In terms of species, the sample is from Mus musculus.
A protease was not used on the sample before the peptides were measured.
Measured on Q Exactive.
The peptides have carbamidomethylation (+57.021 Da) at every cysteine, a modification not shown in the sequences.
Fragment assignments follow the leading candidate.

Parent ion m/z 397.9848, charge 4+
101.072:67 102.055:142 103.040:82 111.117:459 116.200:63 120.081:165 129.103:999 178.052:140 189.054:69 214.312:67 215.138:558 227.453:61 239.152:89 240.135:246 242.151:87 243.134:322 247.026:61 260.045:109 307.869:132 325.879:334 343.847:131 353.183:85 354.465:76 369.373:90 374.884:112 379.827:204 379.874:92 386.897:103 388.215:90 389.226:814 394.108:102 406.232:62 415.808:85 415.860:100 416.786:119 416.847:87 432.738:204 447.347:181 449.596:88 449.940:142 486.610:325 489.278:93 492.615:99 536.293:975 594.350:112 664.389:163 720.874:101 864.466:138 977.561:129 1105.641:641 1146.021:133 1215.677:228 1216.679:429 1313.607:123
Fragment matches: y3 +SQR-(-0.98) = 389.226; y4 +F = 536.293; y5 +K = 664.389; y7 +AE = 864.466; y7++ = 432.738; y8 +I = 977.561; y8++ = 489.278; y9 +K = 1105.641; y11+++ +LQ = 449.596; y12+++ +E = 492.615; b2 +LE = 243.134; y6-H2O++ = 388.215; y10-H2O = 1215.677; y10-NH3 = 1216.679; a2 = 215.138; int. LQ = 242.151; imm Q = 101.072; imm E = 102.055; imm F = 120.081
Sequence: LELQKIAEKFSQR-(-0.98) [very high, 99%]
Calculated mass: 1587.9097 Da; Mass error: +0.3 ppm; Share of listed intensity explained: 50%; Organism: Mus musculus; Observed mass: 1587.910 Da; Stretches of unproven order: L3-Q4, A7-E8, S11-R13